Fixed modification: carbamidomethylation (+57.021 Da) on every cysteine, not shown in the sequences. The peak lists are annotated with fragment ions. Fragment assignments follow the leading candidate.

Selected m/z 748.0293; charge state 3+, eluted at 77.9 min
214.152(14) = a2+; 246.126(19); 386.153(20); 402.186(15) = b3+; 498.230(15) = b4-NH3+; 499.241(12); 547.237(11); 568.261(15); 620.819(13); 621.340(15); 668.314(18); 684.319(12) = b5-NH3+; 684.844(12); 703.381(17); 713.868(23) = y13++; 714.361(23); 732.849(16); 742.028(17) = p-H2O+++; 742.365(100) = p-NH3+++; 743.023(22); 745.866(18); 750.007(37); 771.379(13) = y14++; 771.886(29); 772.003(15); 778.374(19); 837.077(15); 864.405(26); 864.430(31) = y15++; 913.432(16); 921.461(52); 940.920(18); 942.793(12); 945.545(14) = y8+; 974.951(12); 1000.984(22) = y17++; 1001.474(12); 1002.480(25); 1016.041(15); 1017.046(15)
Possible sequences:
  QLCLWDGESHALAWSIDLK | 90%
PTMs: only the fixed ones
Elemental formula: C101H152N26O30S
Theoretical neutral mass: 2241.0888 Da
Mass error: -10.1 ppm
Explained intensity: 33%
Protein's organism: Homo sapiens

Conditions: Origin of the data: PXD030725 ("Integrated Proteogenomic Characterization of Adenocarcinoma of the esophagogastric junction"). The sample comes from Homo sapiens. The sample: material: esophagogastric junction tissue. Digestion was done with trypsin. Mass spectrometer used: autoflex.